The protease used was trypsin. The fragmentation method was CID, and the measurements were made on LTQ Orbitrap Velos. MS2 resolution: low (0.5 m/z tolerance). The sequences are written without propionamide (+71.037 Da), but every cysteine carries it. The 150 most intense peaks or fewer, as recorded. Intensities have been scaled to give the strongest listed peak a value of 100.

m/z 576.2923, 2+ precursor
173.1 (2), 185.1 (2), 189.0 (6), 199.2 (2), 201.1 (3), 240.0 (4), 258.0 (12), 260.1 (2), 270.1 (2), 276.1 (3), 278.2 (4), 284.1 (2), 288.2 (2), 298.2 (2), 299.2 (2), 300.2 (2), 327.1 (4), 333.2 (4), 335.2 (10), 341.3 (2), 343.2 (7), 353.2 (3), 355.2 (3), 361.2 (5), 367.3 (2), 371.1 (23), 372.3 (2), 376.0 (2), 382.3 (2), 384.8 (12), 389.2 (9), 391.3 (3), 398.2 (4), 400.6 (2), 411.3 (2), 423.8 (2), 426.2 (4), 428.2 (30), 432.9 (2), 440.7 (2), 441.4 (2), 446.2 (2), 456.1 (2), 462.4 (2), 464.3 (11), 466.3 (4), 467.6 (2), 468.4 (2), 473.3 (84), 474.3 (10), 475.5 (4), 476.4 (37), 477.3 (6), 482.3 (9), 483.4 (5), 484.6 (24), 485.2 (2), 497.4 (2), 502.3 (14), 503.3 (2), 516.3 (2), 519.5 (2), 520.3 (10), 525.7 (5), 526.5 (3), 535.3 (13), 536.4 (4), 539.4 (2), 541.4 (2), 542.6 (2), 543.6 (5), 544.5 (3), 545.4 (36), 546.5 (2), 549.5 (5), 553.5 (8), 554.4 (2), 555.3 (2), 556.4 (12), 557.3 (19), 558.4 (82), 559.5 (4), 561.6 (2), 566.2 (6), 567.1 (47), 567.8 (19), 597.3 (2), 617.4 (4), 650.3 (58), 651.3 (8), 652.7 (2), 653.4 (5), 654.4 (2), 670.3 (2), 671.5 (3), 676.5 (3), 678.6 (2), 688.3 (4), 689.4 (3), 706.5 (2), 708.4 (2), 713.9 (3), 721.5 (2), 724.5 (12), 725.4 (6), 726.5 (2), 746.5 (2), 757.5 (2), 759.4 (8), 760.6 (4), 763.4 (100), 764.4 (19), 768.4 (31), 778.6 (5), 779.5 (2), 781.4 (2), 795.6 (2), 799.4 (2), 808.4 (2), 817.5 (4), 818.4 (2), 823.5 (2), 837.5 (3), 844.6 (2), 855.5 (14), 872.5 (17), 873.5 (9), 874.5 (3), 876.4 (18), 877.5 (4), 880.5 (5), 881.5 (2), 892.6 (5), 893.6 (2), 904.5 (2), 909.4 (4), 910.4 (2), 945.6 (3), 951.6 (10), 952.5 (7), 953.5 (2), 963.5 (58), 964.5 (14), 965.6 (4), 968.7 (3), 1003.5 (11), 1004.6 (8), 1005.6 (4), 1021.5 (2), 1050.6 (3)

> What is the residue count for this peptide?
11 residues long.

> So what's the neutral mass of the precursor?
Using (m/z − 1.00728) × 2, the mass is 1150.570 Da.

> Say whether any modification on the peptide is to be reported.
No, nothing to report.

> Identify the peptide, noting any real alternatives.
TSSIIDAESTK 99%

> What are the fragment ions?
189.0 b_2
258.0 b_3-18
276.1 b_3
335.2 y_3
361.2 a_4
371.1 b_4-18
372.3 b_4-18 isotope
389.2 b_4
446.2 y_4-18
464.3 y_4
473.3 y_9-18^2
482.3 y_9^2
502.3 b_5
503.3 b_5 isotope
535.3 y_5
536.4 y_5 isotope
567.1 precursor-18^2
617.4 b_6
650.3 y_6
651.3 y_6 isotope
688.3 b_7
763.4 y_7
764.4 y_7 isotope
799.4 b_8-18
817.5 b_8
818.4 b_8 isotope
876.4 y_8
877.5 y_8 isotope
963.5 y_9
964.5 y_9 isotope
1050.6 y_10

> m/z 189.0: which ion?
The signal at m/z 189.0 is annotated b_2: the first 2 residues (TS), charge 1+.

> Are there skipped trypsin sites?
None.

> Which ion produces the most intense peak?
The peak at m/z 763.4 is the ion y_7, which here means the last 7 residues (IDAESTK), charge 1+.